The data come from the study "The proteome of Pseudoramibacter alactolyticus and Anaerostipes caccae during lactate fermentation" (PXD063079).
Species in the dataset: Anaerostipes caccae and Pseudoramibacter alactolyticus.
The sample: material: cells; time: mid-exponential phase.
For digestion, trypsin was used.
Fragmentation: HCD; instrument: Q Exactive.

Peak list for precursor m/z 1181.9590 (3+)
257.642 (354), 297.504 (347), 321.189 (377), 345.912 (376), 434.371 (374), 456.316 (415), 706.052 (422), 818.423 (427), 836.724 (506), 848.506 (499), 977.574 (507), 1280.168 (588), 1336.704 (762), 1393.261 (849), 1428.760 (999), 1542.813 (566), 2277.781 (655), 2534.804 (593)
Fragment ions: {"y24(2+)": 1280.168, "y25(2+)": 1336.704, "y26(2+)": 1393.261, "y27(2+)": 1428.760, "y29(2+)": 1542.813}
Hits:
1) AM[+15.9949]LQDIAILTGGQVISEEVGLELKDTTVEQ[+0.9840]LGR (35%)
2) AM[+15.9949]LQDIAILTGGQ[+0.9840]VISEEVGLELKDTTVEQLGR (10%)
Localization is not certain.